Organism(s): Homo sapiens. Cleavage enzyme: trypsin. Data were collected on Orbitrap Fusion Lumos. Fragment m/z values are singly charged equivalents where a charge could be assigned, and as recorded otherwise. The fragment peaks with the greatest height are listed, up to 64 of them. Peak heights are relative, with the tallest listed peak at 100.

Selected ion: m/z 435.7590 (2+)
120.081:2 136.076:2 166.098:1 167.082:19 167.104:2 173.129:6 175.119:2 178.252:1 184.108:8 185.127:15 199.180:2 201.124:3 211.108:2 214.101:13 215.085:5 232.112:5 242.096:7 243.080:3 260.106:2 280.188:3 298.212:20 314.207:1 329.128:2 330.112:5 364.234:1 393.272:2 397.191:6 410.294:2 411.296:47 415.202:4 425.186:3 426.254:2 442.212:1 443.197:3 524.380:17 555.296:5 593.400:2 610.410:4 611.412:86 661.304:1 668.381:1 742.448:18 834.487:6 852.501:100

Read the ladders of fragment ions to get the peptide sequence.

The precursor appears at m/z 435.7590 with charge 2+; its neutral mass is 869.503 Da.

y fragments, read from the C-terminus, starting with one water and one proton (19.018):
y1 185.127: +166.109 = R(+10.01)
y2 298.212: +113.085 = L/I
y3 411.296: +113.084 = L/I
y4 524.380: +113.084 = L/I
y5 611.412: +87.032 = S
y6 742.448: +131.036 = M
Difference between MH+ and the last y ion: 128.06 = Q

Result: QMSLLLR(+10), 869.503 Da (calculated). Note that the steps do not separate L from I.

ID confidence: secure
Explained peaks:
y5 611.412
y3 411.296
y2 298.212
y6 742.448
y4 524.380
y1 185.127
b2-18 242.096
internal-SL-28 173.129
a2 232.112
b5-18 555.296
b3-17 330.112
internal-SL 201.124
b4-17 443.197
b2-17 243.080
b2 260.106
y5-18 593.400
b3-18 329.128
b6-18 668.381
b4-18 442.212
internal-SLL 314.207